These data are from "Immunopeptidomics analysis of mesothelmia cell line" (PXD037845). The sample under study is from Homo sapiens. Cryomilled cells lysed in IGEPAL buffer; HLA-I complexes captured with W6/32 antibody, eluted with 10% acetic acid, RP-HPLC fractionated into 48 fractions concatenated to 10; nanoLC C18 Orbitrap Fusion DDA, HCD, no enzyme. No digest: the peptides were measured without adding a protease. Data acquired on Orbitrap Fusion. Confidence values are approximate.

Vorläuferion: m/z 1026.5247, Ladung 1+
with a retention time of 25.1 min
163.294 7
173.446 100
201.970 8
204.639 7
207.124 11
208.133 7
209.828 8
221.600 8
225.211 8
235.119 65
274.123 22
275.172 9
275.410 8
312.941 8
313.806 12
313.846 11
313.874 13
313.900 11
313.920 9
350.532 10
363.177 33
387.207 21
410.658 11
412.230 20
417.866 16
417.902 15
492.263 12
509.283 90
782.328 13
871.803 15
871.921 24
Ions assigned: 275.17 (y2) | 412.23 (y3) | 509.28 (y4) | 274.12 (b3) | 387.21 (b4) | 492.26 (y4-NH3) | 363.18 (int(PHQ))
Ranked matches:
- AAMLMPHQK	99%
Theoretical neutral mass: 1025.5150 Da | Explained intensity: 34% | Observed mass: 1025.517 Da | Residues the ladder does not order: A1-M3, Q8-K9